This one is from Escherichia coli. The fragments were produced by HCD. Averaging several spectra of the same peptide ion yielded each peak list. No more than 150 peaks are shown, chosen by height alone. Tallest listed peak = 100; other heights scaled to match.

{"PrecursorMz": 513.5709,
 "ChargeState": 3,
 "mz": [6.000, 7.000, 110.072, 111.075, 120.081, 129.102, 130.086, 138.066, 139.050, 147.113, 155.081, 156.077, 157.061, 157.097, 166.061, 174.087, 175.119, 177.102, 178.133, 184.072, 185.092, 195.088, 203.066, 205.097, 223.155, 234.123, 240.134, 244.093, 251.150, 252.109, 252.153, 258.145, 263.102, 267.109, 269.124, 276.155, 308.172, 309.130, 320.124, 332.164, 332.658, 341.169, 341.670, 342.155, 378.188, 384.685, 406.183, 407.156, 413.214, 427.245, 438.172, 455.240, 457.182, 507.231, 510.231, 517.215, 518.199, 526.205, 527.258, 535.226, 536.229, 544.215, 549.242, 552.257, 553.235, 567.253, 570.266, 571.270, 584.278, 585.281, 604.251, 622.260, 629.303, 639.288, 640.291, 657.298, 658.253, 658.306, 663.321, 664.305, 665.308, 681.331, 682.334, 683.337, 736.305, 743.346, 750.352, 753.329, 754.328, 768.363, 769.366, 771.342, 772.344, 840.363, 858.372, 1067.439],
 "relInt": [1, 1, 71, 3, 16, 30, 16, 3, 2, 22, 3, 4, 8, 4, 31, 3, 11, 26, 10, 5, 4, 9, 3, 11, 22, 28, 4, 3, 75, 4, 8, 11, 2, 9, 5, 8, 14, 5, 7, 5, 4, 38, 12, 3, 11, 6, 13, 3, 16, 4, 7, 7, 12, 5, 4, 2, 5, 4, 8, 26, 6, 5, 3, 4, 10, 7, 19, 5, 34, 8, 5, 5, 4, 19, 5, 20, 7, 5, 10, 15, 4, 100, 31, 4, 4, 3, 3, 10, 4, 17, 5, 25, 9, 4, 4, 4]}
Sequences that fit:
1) LHGFDSNSPGNHEK (prob. 0.99)
PTMs: none
Elemental formula: C65H95N21O23
Monoisotopic mass: 1537.6910 Da
Share of listed intensity explained: 84%
Backbone bonds with an ion: 12 of 13
Organism: Escherichia coli
Order not shown by the fragments: L1-H2
Interpreted peaks: 681.331 [y6]; 251.150 [b2]; 110.072 [imm. H]; 341.169 [y6^2+]; 584.278 [y5]; 682.334 [y6 isotope]; 129.102 [y1-H2O]; 535.226 [int PGNHE]; 177.102 [int GF-CO]; 771.342 [b7]; 223.155 [a2]; 147.113 [y1]; 657.298 [b6]; 570.266 [b5]; 639.288 [b6-H2O]; 768.363 [y7]; 413.214 [y3]; 130.086 [y1-NH3]; 120.081 [imm. F]; 664.305 [y6-NH3]; 308.172 [b3]; 406.183 [int PGNH]; 457.182 [int HGFD]; 341.670 [y6^2+ isotope]; 205.097 [int GF]; 258.145 [y2-H2O]; 753.329 [b7-H2O]; 663.321 [y6-H2O]; 195.088 [int HG]; 772.344 [b7 isotope]; 267.109 [int HE]; 276.155 [y2]; 585.281 [y5 isotope]; 527.258 [y4]; 252.153 [b2 isotope]; 320.124 [int GFD]; 567.253 [y5-NH3]; 438.172 [int GNHE]; 455.240 [b4]; 384.685 [y7^2+]; 536.229 [int PGNHE isotope]; 769.366 [y7 isotope]; 571.270 [b5 isotope]; 640.291 [b6-H2O isotope]; 269.124 [int PGN]; 332.164 [y6-H2O^2+]; 309.130 [int GNH]; 658.306 [b6 isotope]; 157.097 [int SP-CO]; 754.328 [b7-H2O isotope]; 665.308 [y6-NH3 isotope]; 840.363 [b8-H2O]; 858.372 [b8]; 683.337 [y6 2nd isotope]; 1067.439 [y10-NH3]; 332.658 [y6-NH3^2+]; 252.109 [int NH]; 427.245 [a4]; 510.231 [y4-NH3]; 552.257 [b5-H2O]; 629.303 [a6]; 185.092 [int SP]; 743.346 [a7]; 203.066 [int DS]; 111.075 [imm. H isotope]; 342.155 [int HGF]; 750.352 [y7-H2O]; 407.156 [int GFDS]; 155.081 [int PG]; 263.102 [int FD]